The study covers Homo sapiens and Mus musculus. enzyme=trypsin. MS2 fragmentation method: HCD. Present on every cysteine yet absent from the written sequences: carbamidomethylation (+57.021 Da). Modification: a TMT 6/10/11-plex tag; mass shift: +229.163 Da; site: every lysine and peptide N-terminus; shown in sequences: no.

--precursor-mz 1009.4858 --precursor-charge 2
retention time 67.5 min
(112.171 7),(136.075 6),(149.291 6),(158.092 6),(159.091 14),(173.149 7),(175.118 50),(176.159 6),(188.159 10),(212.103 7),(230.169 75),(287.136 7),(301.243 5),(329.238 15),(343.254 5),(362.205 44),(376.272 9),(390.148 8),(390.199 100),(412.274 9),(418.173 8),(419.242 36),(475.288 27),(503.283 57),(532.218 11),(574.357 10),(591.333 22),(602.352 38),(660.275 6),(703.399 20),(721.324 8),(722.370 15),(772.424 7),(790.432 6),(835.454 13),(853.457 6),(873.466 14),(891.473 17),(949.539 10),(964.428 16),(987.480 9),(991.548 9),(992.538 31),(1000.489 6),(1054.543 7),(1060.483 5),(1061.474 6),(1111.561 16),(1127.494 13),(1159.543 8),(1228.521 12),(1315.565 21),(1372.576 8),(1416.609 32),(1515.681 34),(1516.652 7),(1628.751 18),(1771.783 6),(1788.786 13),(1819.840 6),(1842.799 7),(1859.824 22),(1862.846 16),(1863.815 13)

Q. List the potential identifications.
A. CIVTSTYGWTANMER - 99%

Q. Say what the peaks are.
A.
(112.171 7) ?,(136.075 6) Y immonium,(149.291 6) ?,(158.092 6) y1-NH3,(159.091 14) W immonium,(173.149 7) ?,(175.118 50) y1,(176.159 6) ?,(188.159 10) ?,(212.103 7) ?,(230.169 75) cleaved tag,(287.136 7) y2-NH3,(301.243 5) ?,(329.238 15) ?,(343.254 5) ?,(362.205 44) a1,(376.272 9) ?,(390.148 8) ?,(390.199 100) b1,(412.274 9) ?,(418.173 8) y3-NH3,(419.242 36) ?,(475.288 27) a2,(503.283 57) b2,(532.218 11) y4-NH3,(574.357 10) a3,(591.333 22) ?,(602.352 38) b3,(660.275 6) ?,(703.399 20) b4,(721.324 8) y6,(722.370 15) ?,(772.424 7) b5-H2O,(790.432 6) b5,(835.454 13) ?,(853.457 6) ?,(873.466 14) b6-H2O,(891.473 17) b6,(949.539 10) ?,(964.428 16) y8,(987.480 9) ?,(991.548 9) ?,(992.538 31) ?,(1000.489 6) prec-H2O^2+,(1054.543 7) b7,(1060.483 5) ?,(1061.474 6) ?,(1111.561 16) b8,(1127.494 13) y9,(1159.543 8) ?,(1228.521 12) y10,(1315.565 21) y11,(1372.576 8) ?,(1416.609 32) y12,(1515.681 34) y13,(1516.652 7) ?,(1628.751 18) y14,(1771.783 6) ?,(1788.786 13) ?,(1819.840 6) ?,(1842.799 7) ?,(1859.824 22) ?,(1862.846 16) ?,(1863.815 13) ?

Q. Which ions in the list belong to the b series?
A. b1, b2, b3, b4, b5, b6, b7 and b8.

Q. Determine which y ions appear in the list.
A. y1, y6, y8, y9, y10, y11, y12, y13 and y14.

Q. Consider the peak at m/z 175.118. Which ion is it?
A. The signal at m/z 175.118 corresponds to y1, namely the last residue (R), charge 1+.